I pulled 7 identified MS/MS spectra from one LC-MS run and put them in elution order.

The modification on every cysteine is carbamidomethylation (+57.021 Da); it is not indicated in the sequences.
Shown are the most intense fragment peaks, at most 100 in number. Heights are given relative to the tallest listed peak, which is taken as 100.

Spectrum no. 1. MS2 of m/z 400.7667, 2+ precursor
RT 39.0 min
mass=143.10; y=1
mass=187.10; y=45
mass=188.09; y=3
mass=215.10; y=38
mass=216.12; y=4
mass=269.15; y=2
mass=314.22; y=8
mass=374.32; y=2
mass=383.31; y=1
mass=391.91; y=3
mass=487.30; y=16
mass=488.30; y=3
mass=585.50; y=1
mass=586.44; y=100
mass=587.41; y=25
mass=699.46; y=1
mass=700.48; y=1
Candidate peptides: {"TLVLNLK": "99%"}
Molecular formula: C37H69N9O10
Monoisotopic mass: 799.5167 Da
Error: +2.6 ppm
Intensity explained: 94%
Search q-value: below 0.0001
Measured neutral mass: 799.519 Da
Identified fragments: 187.10 (a2+) | 215.10 (b2+) | 314.22 (b3+) | 374.32 (y3+) | 391.91 (prec-H2O++) | 487.30 (y4+) | 488.30 (y4+ isotope) | 586.44 (y5+) | 587.41 (y5+ isotope)

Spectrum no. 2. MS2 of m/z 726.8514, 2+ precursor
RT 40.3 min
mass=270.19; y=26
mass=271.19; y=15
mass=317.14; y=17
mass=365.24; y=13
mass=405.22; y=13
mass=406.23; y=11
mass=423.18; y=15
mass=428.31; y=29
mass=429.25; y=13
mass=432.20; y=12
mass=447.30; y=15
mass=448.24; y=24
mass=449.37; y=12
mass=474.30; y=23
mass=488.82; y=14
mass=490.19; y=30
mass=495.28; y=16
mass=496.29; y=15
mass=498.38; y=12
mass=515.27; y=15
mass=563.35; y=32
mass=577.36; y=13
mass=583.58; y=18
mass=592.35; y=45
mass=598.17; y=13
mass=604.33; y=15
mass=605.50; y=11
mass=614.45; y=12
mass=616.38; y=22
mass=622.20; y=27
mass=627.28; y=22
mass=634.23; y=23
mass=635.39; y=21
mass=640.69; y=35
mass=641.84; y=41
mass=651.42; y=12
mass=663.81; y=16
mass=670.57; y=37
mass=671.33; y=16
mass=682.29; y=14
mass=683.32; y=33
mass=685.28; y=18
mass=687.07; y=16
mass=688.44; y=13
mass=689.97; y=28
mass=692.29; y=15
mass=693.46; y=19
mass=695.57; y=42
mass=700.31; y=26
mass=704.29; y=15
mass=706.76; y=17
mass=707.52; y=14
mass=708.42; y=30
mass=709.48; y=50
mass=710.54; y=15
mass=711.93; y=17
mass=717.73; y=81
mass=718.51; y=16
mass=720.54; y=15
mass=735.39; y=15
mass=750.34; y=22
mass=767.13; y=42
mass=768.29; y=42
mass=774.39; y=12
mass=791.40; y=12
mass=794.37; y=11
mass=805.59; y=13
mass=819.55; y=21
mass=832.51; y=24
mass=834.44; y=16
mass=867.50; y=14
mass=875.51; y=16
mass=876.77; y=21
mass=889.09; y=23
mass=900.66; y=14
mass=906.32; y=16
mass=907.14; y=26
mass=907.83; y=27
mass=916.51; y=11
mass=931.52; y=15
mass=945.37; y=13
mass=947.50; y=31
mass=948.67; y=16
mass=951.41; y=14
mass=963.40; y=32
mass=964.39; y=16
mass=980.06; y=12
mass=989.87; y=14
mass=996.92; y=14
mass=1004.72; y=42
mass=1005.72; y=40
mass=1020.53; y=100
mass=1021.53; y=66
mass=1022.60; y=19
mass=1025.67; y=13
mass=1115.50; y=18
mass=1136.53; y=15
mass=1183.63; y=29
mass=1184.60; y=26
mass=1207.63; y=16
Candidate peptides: {"VAVYGGGNTAMDAAR": "99%"}
Molecular formula: C60H97N19O21S
Monoisotopic mass: 1451.6827 Da
Error: +3.8 ppm
Intensity explained: 26%
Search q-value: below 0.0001
Measured neutral mass: 1451.688 Da
Identified fragments: 270.19 (b3+) | 317.14 (y3+) | 432.20 (y4+) | 563.35 (y5+) | 592.35 (y12++) | 604.33 (b7+) | 616.38 (y6-H2O+) | 634.23 (y6+) | 641.84 (y13++) | 717.73 (prec-H2O++) | 735.39 (y7+) | 819.55 (b9+) | 963.40 (y10+) | 964.39 (y10+ isotope) | 1020.53 (y11+) | 1136.53 (b12+) | 1183.63 (y12+) | 1184.60 (y12+ isotope) | 1207.63 (b13+)

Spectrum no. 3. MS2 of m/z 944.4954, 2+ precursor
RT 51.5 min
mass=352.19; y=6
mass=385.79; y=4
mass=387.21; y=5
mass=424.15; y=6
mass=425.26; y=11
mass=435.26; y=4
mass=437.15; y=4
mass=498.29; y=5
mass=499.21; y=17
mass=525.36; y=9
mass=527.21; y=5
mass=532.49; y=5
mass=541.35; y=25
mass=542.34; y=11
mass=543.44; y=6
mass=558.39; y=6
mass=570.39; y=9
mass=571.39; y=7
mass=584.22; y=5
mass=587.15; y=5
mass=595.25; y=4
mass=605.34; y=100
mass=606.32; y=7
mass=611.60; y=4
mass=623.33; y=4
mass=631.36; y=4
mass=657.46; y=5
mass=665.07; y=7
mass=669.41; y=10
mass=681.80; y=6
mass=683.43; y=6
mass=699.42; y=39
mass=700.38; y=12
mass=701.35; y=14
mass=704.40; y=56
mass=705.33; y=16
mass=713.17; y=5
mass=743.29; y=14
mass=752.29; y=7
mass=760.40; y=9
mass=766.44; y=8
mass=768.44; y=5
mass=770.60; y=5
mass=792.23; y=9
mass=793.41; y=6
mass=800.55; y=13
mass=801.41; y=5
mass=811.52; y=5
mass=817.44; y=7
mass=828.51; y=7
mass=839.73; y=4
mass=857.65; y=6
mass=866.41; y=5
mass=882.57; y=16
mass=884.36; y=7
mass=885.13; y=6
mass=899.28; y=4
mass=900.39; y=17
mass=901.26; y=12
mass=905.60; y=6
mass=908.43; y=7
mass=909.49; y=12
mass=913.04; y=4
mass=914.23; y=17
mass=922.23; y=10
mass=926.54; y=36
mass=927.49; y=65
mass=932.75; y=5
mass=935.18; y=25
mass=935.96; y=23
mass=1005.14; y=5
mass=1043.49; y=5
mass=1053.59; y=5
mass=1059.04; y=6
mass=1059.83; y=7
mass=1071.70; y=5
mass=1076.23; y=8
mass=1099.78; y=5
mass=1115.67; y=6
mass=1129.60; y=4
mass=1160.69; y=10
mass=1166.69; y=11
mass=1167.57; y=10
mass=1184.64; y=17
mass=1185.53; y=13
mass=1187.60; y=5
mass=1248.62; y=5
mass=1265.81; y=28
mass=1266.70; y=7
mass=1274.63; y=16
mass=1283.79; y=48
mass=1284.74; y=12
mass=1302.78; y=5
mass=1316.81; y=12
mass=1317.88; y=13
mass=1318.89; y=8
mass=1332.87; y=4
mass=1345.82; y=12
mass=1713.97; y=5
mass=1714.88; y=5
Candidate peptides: {"LTSQIAGGTELIVPM[Oxidation]GER": "90%"}
Molecular formula: C80H138N22O28S
Monoisotopic mass: 1886.9772 Da
Error: -0.5 ppm
Intensity explained: 35%
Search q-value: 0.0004
Measured neutral mass: 1886.976 Da
Identified fragments: 525.36 (b5-H2O+) | 605.34 (y5+) | 606.32 (y5+ isotope) | 704.40 (y6+) | 705.33 (y6+ isotope) | 811.52 (b9-H2O+) | 817.44 (y7+) | 1053.59 (b11-H2O+) | 1071.70 (b11+) | 1160.69 (y10+) | 1166.69 (b12-H2O+) | 1167.57 (b12-H2O+ isotope) | 1184.64 (b12+) | 1185.53 (b12+ isotope) | 1265.81 (b13-H2O+) | 1274.63 (y12+) | 1283.79 (b13+) | 1284.74 (b13+ isotope) | 1345.82 (y13+) | 1713.97 (b17+) | 1714.88 (b17+ isotope)

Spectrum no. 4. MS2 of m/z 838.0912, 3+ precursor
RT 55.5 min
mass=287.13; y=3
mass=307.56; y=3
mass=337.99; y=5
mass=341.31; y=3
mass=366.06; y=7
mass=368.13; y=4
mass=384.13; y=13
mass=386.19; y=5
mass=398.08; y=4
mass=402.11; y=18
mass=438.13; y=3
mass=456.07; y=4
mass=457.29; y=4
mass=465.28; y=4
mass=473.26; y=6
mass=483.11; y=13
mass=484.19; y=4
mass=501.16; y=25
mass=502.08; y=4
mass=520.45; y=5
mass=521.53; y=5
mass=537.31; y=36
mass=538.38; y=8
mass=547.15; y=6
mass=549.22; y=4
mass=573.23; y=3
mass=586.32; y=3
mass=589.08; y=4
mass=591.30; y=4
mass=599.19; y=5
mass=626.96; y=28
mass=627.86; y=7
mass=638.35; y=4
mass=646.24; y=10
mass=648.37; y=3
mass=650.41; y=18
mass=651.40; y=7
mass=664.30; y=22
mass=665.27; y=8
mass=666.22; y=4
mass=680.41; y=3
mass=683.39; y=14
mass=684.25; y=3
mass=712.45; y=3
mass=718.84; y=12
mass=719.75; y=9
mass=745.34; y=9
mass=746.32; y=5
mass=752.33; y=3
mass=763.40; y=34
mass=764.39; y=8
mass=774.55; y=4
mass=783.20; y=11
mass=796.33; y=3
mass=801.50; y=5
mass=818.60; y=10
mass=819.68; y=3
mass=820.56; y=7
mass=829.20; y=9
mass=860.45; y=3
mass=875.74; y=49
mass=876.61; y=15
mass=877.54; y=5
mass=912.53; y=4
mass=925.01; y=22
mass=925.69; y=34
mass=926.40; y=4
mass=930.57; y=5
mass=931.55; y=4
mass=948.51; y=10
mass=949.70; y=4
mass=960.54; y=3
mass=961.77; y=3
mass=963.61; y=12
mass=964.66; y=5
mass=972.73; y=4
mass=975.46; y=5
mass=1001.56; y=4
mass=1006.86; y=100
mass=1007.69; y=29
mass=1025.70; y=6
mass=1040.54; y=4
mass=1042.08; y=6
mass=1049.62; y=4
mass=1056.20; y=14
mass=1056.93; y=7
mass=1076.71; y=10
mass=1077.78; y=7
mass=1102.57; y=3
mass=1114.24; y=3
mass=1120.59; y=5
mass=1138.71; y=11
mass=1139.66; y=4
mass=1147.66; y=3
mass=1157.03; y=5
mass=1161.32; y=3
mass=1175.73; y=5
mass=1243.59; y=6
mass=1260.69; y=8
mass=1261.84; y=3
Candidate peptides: {"DGGGDVYVNAQALPDGVSALRPGQR": "99%"}
Molecular formula: C106H170N34O37
Monoisotopic mass: 2511.2466 Da
Error: +2.1 ppm
Intensity explained: 53%
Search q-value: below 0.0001
Measured neutral mass: 2511.252 Da
Identified fragments: 287.13 (b4+) | 384.13 (b5-H2O+) | 402.11 (b5+) | 457.29 (y4+) | 483.11 (b6-H2O+) | 484.19 (b6-H2O+ isotope) | 501.16 (b6+) | 502.08 (b6+ isotope) | 626.96 (y12++) | 646.24 (b7-H2O+) | 664.30 (b7+) | 665.27 (b7+ isotope) | 683.39 (y13++) | 718.84 (y14++) | 745.34 (b8-H2O+) | 746.32 (b8-H2O+ isotope) | 763.40 (b8+) | 764.39 (b8+ isotope) | 783.20 (y15++) | 818.60 (y16++) | 875.74 (y17++) | 925.01 (y18++) | 948.51 (b10+) | 949.70 (b10+ isotope) | 1006.86 (y19++) | 1040.54 (y10+) | 1056.20 (y20++) | 1138.71 (y11-NH3+) | 1139.66 (y11-NH3+ isotope) | 1147.66 (b12+) | 1260.69 (b13+) | 1261.84 (b13+ isotope)

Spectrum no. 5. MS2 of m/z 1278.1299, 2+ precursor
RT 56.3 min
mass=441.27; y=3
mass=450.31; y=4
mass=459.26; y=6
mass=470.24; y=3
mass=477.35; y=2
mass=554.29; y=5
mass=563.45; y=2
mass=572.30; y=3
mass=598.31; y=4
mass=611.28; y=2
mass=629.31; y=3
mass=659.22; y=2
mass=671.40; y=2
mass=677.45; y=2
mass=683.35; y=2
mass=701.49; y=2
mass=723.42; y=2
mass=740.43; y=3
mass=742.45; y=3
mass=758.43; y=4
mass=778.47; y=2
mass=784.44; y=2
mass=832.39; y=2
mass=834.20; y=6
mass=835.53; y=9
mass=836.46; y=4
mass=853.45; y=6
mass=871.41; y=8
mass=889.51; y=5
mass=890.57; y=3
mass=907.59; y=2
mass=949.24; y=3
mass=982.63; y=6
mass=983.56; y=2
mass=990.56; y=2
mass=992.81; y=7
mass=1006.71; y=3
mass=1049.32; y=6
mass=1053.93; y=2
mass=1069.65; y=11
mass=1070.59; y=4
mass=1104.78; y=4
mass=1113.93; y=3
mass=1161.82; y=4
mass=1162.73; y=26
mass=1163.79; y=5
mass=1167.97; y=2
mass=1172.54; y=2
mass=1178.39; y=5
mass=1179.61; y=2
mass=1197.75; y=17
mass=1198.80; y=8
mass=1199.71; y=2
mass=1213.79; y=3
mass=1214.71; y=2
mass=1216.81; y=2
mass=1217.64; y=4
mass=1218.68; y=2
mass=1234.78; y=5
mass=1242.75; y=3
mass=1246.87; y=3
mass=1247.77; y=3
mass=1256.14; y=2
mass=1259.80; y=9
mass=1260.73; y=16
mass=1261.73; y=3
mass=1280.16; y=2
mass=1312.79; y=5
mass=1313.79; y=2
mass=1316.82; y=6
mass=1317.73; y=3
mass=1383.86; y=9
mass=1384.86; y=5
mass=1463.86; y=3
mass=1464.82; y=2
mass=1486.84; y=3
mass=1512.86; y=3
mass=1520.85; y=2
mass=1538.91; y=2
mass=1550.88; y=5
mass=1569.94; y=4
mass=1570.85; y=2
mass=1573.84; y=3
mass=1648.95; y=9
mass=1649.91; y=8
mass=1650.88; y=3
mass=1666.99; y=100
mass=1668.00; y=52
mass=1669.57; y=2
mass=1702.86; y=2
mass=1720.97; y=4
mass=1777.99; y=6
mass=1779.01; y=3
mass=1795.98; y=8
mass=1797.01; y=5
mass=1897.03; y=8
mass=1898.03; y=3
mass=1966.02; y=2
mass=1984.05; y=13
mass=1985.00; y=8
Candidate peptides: {"TVEEISTEPGEADKSFGTNLVFGK": "99%"}
Molecular formula: C112H175N27O41
Monoisotopic mass: 2554.2439 Da
Error: +0.5 ppm
Intensity explained: 62%
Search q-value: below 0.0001
Measured neutral mass: 2554.245 Da
Identified fragments: 441.27 (b4-H2O+) | 450.31 (y4+) | 459.26 (b4+) | 554.29 (b5-H2O+) | 563.45 (y5+) | 572.30 (b5+) | 677.45 (y6+) | 742.45 (b7-H2O+) | 778.47 (y7+) | 834.20 (y16++) | 835.53 (y8+) | 836.46 (y8+ isotope) | 871.41 (b8-H2O+) | 889.51 (b8+) | 890.57 (b8+ isotope) | 949.24 (y18++) | 982.63 (y9+) | 983.56 (y9+ isotope) | 1069.65 (y10+) | 1070.59 (y10+ isotope) | 1197.75 (y11+) | 1198.80 (y11+ isotope) | 1312.79 (y12+) | 1313.79 (y12+ isotope) | 1383.86 (y13+) | 1384.86 (y13+ isotope) | 1486.84 (b14+) | 1512.86 (y14+) | 1569.94 (y15+) | 1570.85 (y15+ isotope) | 1573.84 (b15+) | 1648.95 (y16-H2O+) | 1666.99 (y16+) | 1668.00 (y16+ isotope) | 1702.86 (b16-H2O+) | 1720.97 (b16+) | 1795.98 (y17+) | 1797.01 (y17+ isotope) | 1897.03 (y18+) | 1898.03 (y18+ isotope) | 1966.02 (y19-H2O+) | 1984.05 (y19+) | 1985.00 (y19+ isotope)

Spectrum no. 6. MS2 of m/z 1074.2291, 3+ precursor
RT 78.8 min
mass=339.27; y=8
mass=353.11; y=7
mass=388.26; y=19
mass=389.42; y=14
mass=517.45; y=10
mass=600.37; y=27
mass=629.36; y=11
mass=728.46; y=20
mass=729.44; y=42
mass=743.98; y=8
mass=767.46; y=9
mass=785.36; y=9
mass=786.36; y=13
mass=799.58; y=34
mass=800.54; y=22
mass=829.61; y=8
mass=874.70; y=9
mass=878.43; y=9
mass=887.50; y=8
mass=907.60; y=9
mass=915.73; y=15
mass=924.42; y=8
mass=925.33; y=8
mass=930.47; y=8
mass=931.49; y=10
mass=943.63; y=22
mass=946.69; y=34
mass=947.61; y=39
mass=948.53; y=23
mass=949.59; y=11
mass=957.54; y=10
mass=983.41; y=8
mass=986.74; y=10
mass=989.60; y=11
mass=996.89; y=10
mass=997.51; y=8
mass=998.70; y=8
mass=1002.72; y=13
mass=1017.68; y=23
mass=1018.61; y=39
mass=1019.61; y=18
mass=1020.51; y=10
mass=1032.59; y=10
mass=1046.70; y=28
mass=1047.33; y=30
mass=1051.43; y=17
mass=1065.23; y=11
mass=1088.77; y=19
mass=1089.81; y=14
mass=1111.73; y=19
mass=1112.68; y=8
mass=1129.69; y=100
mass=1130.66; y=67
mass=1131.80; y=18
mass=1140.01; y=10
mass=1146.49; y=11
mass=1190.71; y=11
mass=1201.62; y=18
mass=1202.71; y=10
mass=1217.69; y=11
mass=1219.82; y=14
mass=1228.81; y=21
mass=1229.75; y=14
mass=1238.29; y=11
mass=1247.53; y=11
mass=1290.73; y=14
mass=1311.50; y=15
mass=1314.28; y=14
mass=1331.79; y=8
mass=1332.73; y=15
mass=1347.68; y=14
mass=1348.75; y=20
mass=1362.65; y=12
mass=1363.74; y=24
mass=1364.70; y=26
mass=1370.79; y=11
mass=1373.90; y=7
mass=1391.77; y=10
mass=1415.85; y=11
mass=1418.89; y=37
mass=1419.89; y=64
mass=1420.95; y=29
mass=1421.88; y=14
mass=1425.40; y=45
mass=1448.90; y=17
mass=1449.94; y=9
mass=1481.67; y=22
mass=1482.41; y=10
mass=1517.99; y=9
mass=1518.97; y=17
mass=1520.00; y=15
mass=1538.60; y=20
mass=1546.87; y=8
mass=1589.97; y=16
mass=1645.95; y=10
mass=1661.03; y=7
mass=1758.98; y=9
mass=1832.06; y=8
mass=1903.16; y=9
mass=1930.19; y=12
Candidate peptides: {"RLNVPFAMADATALTEAGYVGEDVENILLK": "90%"}
Molecular formula: C143H230N36O46S
Monoisotopic mass: 3219.6486 Da
Error: +5.2 ppm
Intensity explained: 28%
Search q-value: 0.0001
Measured neutral mass: 3219.665 Da
Identified fragments: 600.37 (y5+) | 729.44 (y6+) | 915.73 (b18++) | 943.63 (y8+) | 983.41 (b9-NH3+) | 1046.70 (b20++) | 1129.69 (y10+) | 1130.66 (y10+ isotope) | 1140.01 (b22++) | 1228.81 (y11+) | 1229.75 (y11+ isotope) | 1311.50 (b25++) | 1373.90 (y12-H2O+) | 1391.77 (y12+) | 1415.85 (b27-H2O++) | 1418.89 (y27++) | 1448.90 (y13+) | 1449.94 (y13+ isotope) | 1481.67 (b28++)

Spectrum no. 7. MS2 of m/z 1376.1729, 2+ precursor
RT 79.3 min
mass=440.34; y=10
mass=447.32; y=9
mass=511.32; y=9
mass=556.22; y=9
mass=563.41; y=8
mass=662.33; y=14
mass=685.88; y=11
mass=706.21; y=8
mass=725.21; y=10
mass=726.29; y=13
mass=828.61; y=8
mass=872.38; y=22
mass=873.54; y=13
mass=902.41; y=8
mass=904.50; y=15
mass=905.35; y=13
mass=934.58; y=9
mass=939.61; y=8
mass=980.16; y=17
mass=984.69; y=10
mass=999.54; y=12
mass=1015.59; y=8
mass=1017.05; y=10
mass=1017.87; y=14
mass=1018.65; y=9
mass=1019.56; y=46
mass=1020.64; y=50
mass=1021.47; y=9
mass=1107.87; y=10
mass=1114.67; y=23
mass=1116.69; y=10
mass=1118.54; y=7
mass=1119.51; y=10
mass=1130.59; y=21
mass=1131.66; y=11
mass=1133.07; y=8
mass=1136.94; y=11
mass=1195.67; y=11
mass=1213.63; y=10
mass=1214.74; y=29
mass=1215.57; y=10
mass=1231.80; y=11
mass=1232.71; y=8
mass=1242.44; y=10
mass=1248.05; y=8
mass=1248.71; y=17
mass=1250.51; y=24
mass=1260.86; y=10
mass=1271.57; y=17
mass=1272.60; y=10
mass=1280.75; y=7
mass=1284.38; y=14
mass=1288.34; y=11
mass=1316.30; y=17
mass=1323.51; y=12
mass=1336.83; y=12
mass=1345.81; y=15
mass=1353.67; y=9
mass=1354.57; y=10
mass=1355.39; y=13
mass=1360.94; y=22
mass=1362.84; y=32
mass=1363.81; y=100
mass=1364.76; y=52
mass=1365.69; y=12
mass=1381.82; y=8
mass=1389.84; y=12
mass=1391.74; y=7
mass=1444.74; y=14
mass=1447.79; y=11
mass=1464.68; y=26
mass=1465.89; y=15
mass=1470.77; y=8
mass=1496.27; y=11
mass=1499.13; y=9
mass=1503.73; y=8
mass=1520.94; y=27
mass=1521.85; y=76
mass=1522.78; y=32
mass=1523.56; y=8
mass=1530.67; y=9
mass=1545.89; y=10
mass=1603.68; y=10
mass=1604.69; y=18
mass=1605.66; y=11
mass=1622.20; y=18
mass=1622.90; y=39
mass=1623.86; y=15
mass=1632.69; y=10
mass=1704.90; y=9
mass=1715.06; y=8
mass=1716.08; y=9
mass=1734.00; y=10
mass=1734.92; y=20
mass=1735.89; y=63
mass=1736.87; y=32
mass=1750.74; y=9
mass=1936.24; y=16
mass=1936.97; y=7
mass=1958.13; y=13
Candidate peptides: {"VVETMEQSLLTGTPFVFFYDSGGAR": "90%"}
Molecular formula: C125H187N29O39S
Monoisotopic mass: 2750.3262 Da
Error: +1.8 ppm
Intensity explained: 22%
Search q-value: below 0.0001
Measured neutral mass: 2750.331 Da
Identified fragments: 447.32 (y5+) | 725.21 (y7+) | 872.38 (y8+) | 873.54 (y8+ isotope) | 904.50 (b8+) | 999.54 (b9-H2O+) | 1019.56 (y9+) | 1118.54 (y10+) | 1130.59 (b10+) | 1131.66 (b10+ isotope) | 1213.63 (b11-H2O+) | 1214.74 (b11-NH3+) | 1215.57 (b11-NH3+ isotope) | 1231.80 (b11+) | 1232.71 (b11+ isotope) | 1248.71 (y11-NH3+) | 1362.84 (y12+) | 1389.84 (b13+) | 1503.73 (y14-NH3+) | 1520.94 (y14+) | 1715.06 (b16-H2O+) | 1734.92 (y16+)

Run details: Organism(s): Cutibacterium granulosum DSM 20700. Proteins were subjected to digestion with trypsin. For these measurements the instrument was Orbitrap Fusion Lumos and fragmentation was done by CID. Low-resolution MS/MS; allow 0.5 m/z on fragment masses.